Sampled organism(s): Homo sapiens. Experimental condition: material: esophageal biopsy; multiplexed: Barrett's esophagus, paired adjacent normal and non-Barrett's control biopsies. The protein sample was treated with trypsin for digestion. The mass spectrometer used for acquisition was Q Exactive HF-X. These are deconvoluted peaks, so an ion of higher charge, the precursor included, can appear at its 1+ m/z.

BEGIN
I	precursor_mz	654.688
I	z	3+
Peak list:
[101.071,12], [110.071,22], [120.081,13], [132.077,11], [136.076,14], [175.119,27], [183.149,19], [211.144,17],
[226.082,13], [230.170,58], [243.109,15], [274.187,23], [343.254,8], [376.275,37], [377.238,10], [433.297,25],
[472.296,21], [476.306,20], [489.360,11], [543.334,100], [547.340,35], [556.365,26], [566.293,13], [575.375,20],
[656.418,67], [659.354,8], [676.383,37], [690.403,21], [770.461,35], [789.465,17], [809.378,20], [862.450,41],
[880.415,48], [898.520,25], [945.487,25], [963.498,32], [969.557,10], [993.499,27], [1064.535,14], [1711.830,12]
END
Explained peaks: {"y1+ +R": 175.12, "y2+ +V": 274.19, "y4+ +YE": 566.29, "y6+ +NE": 809.38, "y7+ +A": 880.42, "y8+ +I": 993.50, "y9+ +A": 1064.54, "b1+ +[TMT6plex]-I": 343.25, "b2+ +E": 472.30, "b3+ +A": 543.33, "b4+ +I": 656.42, "b5+ +N": 770.46, "b6+ +Q": 898.52, "b7+ +A": 969.56, "internal-NQ": 243.11, "Imm-Q": 101.07, "Imm-Y": 136.08, "intact tag": 230.17}
Leading candidate: [TMT6plex]-IEAINQAIANEYEVR, probability 99%
Modified residues: a TMT 6/10/11-plex tag on the N-terminus
Molecular formula: C83[13C]4H141N22[15N]O28
Theoretical neutral mass: 1961.0421 Da
Share of listed intensity explained: 53%
Cleavages seen: 12 of 14
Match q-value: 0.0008
Taxon: Homo sapiens